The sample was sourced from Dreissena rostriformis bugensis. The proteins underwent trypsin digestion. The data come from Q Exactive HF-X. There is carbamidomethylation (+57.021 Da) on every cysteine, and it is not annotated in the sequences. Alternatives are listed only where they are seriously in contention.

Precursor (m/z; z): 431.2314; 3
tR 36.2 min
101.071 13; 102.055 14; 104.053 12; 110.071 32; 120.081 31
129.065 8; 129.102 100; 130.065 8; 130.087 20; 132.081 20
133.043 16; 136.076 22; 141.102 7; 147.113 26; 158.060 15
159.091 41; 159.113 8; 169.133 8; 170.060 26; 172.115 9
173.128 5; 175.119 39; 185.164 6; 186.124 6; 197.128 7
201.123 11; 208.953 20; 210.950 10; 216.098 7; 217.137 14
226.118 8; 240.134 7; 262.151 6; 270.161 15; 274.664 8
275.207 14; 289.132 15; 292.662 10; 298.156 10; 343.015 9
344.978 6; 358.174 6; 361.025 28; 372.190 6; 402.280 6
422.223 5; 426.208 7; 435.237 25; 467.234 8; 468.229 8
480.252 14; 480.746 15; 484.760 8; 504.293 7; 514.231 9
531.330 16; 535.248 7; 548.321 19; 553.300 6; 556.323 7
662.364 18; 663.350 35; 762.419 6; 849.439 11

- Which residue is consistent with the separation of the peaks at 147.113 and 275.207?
  Observed 128.094, residue mass 128.095, matched to lysine (K).

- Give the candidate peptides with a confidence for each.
  WKQSVDLCKK
Reliability: 0.99
Lower-ranked matches: nothing close

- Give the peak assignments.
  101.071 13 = imm(Q); 102.055 14 = none; 104.053 12 = none; 110.071 32 = none; 120.081 31 = none
129.065 8 = none; 129.102 100 = y(1)-H2O+; 130.065 8 = none; 130.087 20 = y(1)-NH3+; 132.081 20 = none
133.043 16 = imm(C(cam)); 136.076 22 = none; 141.102 7 = none; 147.113 26 = y(1)+; 158.060 15 = none
159.091 41 = imm(W); 159.113 8 = none; 169.133 8 = none; 170.060 26 = none; 172.115 9 = none
173.128 5 = none; 175.119 39 = none; 185.164 6 = none; 186.124 6 = none; 197.128 7 = none
201.123 11 = none; 208.953 20 = none; 210.950 10 = none; 216.098 7 = none; 217.137 14 = none
226.118 8 = none; 240.134 7 = none; 262.151 6 = none; 270.161 15 = none; 274.664 8 = y(4)++
275.207 14 = y(2)+; 289.132 15 = none; 292.662 10 = none; 298.156 10 = b(2)-NH3+; 343.015 9 = none
344.978 6 = none; 358.174 6 = none; 361.025 28 = none; 372.190 6 = none; 402.280 6 = none
422.223 5 = none; 426.208 7 = none; 435.237 25 = y(3)+; 467.234 8 = none; 468.229 8 = none
480.252 14 = y(8)-H2O++; 480.746 15 = y(8)-NH3++; 484.760 8 = none; 504.293 7 = none; 514.231 9 = none
531.330 16 = none; 535.248 7 = none; 548.321 19 = y(4)+; 553.300 6 = y(9)++; 556.323 7 = none
662.364 18 = none; 663.350 35 = y(5)+; 762.419 6 = y(6)+; 849.439 11 = none